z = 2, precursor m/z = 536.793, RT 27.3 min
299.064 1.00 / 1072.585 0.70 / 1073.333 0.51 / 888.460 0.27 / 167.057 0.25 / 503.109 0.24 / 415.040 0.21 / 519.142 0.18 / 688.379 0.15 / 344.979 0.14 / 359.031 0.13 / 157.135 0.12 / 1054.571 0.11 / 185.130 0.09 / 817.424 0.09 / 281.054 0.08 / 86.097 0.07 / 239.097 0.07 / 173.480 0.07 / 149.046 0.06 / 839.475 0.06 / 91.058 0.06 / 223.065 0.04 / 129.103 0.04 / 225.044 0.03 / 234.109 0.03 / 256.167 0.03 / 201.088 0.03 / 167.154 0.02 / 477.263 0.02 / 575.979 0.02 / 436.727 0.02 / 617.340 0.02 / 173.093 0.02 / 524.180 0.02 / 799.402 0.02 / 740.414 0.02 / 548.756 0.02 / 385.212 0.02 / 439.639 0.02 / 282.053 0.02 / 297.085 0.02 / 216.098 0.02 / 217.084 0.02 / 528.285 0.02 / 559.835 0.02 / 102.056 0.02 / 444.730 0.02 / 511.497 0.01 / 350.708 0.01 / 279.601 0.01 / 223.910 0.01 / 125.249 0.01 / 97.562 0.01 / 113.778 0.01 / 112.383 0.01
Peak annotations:
y2 +NT: 234.11
y5 +QRV: 617.34
y6 +A: 688.38
y7 +E: 817.42
y8 +A: 888.46
y8++: 444.73
b2 +AL: 185.13
b3 +A: 256.17
b4 +E: 385.21
b7 +AQR: 740.41
b8 +V: 839.48
b9++ +N: 477.26
y1-H2O: 102.06
y2-H2O: 216.10
y2-NH3: 217.08
y7-H2O: 799.40
a2: 157.14
precursor-NH3++: 528.29
precursor: 1072.59
imm L/I: 86.10
Sequence: ALAEAQRVNT
Est. probability: 0.99
Other contenders: none
Formula: C44H77N15O16
Monoisotopic mass: 1071.5673 Da
Cleavages seen: 7 of 9
Protein match: Structural maintenance of chromosomes protein 2 (SMC2, O95347)
Residues: 302-311
Precursor neutral mass: 1071.571 Da
Order taken from the database: A1-L2, Q6-R7

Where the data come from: Taxon: Homo sapiens. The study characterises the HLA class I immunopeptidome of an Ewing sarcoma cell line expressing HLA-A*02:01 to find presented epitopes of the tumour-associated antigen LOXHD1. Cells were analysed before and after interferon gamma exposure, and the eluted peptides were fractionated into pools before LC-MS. Experimental condition: run type: fraction series; strain: SK-N-MC expressing HLA-A*02:01; material: cells; health: Ewing sarcoma; treatment: untreated; extract: HLA class I peptides (bb7.2 immunoprecipitation); fraction: 9. No digest: the peptides were measured without adding a protease. Instrument of acquisition: Orbitrap Fusion.